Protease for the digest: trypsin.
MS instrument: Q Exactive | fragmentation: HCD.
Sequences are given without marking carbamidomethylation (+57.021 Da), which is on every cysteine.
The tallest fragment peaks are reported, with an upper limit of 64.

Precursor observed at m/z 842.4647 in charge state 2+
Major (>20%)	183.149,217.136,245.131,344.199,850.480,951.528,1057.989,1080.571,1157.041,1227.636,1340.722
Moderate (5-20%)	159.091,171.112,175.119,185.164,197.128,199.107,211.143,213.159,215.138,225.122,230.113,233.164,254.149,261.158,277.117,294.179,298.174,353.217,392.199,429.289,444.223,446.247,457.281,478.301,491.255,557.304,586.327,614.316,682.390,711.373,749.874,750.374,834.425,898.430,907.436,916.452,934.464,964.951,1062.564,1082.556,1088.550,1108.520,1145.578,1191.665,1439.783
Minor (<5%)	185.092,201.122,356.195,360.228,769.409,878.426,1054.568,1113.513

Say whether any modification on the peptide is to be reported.
Modifications to report: none.

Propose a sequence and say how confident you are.
1. MLVLFETPAGFALFK: 99%

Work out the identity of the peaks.
294.179 = y2; 478.301 = y4; 682.390 = y6; 850.480 = y8; 951.528 = y9; 1080.571 = y10; 1227.636 = y11; 1340.722 = y12; 1439.783 = y13; 245.131 = b2; 344.199 = b3; 457.281 = b4; 1062.564 = y10-H2O; 217.136 = a2; 429.289 = a4; 171.112 = internal TP-CO; 185.164 = internal LV-CO; 199.107 = internal TP; 213.159 = internal LV; 233.164 = internal LF-CO; 261.158 = internal LF; 277.117 = internal FE; 360.228 = internal VLF; 444.223 = internal PAGFA; 557.304 = internal PAGFAL

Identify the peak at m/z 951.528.
m/z 951.528, ion y9, the last 9 residues (TPAGFALFK), charge 1+.

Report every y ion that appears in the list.
y2, y4, y6, y8, y9, y10, y11, y12 and y13.

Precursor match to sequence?
The m/z should be 842.4626 in theory, so the error is +2.5 ppm.